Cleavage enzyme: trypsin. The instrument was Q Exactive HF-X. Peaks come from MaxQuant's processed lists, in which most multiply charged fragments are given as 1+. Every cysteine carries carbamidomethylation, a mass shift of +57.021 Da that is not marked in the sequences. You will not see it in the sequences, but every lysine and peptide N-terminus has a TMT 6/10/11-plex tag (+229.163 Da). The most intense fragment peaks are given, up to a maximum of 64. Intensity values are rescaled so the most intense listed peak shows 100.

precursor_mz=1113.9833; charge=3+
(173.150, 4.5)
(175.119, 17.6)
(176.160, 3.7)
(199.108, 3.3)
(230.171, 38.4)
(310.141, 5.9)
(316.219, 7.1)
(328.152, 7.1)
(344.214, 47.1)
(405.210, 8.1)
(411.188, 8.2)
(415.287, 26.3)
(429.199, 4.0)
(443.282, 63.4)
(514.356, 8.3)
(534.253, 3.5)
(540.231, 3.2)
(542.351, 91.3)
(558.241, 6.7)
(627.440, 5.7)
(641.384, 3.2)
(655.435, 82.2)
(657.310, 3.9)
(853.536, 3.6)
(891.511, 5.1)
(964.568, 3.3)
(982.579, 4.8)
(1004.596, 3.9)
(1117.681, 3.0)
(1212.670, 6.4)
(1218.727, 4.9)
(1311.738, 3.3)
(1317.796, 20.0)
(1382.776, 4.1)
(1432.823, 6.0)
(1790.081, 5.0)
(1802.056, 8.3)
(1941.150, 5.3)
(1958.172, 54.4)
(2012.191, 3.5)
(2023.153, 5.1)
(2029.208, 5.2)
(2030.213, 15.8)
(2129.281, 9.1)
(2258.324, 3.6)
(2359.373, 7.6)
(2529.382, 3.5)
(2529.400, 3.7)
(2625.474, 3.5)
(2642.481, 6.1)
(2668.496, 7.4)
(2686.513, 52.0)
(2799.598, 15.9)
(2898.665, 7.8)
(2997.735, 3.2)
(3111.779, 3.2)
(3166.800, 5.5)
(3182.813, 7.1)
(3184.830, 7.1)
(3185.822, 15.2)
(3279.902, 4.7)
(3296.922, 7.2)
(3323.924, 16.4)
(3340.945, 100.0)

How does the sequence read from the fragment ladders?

The 3+ precursor ion, m/z 1113.9833, has neutral mass 3338.928 Da.

y ions: C-terminus first, starting mass water plus a proton (19.018):
y1 175.119: +156.101 = R
y3 405.210: +230.091 = a gap (could be E + T, or M + V, in either order)
y4 534.253: +129.043 = E
y5 891.511: +357.258 = K(+229.16)
y6 1004.596: +113.085 = L/I
y7 1117.681: +113.085 = L/I
y8 1218.727: +101.046 = T
y9 1317.796: +99.069 = V
y10 1432.823: +115.027 = D
y11 1790.081: +357.258 = K(+229.16)
y13 1958.172: +168.091 = a gap (could be A + P, in either order)
y14 2029.208: +71.036 = A
Delta mass, final y ion to intact peptide (MH+): 1310.73 = unidentified residues

b ions in order from the N-terminus, measured from a proton (1.007):
b1 344.214: +343.207 = N with the terminal +229.16
b2 443.282: +99.068 = V
b3 542.351: +99.069 = V
b4 655.435: +113.084 = L/I
b6 853.536: +198.101 = a gap (could be P + T, in either order)
b7 982.579: +129.043 = E
b9 1212.670: +230.091 = a gap (could be E + T, or M + V, in either order)
b10 1311.738: +99.068 = V
b11 1382.776: +71.038 = A
b ion 2023.153: +640.377 = unidentified residues

The steps fix NVVL[198.101]E[230.091]VA[168.091]KDVTLLKE[230.091]R, where a mass stands for residues that they leave open. Mass does not tell L from I, so L stands for either.

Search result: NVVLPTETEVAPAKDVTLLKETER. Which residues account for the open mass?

PT weighs 198.100, for the gap of 198.101.
TE weighs 230.090, for the gap of 230.091.
PA weighs 168.090, for the gap of 168.091.
TE weighs 230.090, for the gap of 230.091.
The peptide's calculated mass is 3338.927 Da.

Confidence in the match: 0.99
Peak labels: [(175.119, "y1"), (199.108, "internal-PT"), (230.171, "whole tag"), (310.141, "internal-PTE-H2O"), (316.219, "a1"), (328.152, "internal-PTE"), (344.214, "b1"), (405.210, "y3"), (415.287, "a2"), (429.199, "internal-PTET"), (443.282, "b2"), (514.356, "a3"), (534.253, "y4"), (542.351, "b3"), (558.241, "internal-PTETE"), (627.440, "a4"), (641.384, "internal-PAKD"), (655.435, "b4"), (657.310, "internal-PTETEV"), (853.536, "b6"), (891.511, "y5"), (964.568, "b7-H2O"), (982.579, "b7"), (1004.596, "y6"), (1117.681, "y7"), (1212.670, "b9"), (1218.727, "y8"), (1311.738, "b10"), (1317.796, "y9"), (1382.776, "b11"), (1432.823, "y10"), (1790.081, "y11"), (1941.150, "y13-NH3"), (1958.172, "y13"), (2012.191, "y14-NH3"), (2023.153, "b15"), (2029.208, "y14"), (2668.496, "y20-NH3")]